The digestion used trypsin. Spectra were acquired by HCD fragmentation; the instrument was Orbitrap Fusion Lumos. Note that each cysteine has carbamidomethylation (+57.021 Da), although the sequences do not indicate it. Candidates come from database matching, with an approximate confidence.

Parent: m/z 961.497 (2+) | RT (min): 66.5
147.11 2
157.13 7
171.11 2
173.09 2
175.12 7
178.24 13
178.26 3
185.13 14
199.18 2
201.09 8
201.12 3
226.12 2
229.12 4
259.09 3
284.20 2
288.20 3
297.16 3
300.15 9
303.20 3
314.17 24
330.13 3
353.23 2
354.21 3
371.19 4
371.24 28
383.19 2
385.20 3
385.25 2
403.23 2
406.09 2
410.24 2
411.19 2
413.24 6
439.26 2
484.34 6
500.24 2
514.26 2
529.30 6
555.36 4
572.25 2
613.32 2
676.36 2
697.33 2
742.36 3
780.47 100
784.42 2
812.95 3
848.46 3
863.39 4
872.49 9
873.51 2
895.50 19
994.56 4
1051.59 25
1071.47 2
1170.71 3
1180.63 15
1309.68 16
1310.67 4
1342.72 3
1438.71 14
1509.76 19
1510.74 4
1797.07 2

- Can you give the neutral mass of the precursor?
  First m/z − 1.00728, then × 2: 1920.979 Da.

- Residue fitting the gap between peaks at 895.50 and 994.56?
  For a gap of 99.06, the match is valine (V), with residue mass 99.07.

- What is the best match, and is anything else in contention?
  1. LAEVAEEEGVDPQALPVR - 99%

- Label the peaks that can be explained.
  175.12 is y1 +R, 371.24 is y3 +PV, 555.36 is y5 +AL, 780.47 is y7 +PQ, 895.50 is y8 +D, 994.56 is y9 +V, 1051.59 is y10 +G, 1180.63 is y11 +E, 1309.68 is y12 +E, 1438.71 is y13 +E, 1509.76 is y14 +A, 185.13 is b2 +LA, 314.17 is b3 +E, 413.24 is b4 +V, 613.32 is b6 +AE, 742.36 is b7 +E, 353.23 is y3-H2O, 354.21 is y3-NH3, 157.13 is a2, 171.11 is internal VA, 173.09 is internal AE-CO, 201.09 is internal AE, 201.12 is internal EV-CO, 226.12 is internal PQ, 229.12 is internal EV, 259.09 is internal EE, 297.16 is internal PQA, 300.15 is internal AEV, 330.13 is internal AEE, 371.19 is internal AEVA, 410.24 is internal PQAL

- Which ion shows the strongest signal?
  m/z 780.47 is y7: the last 7 residues (PQALPVR), charge 1+.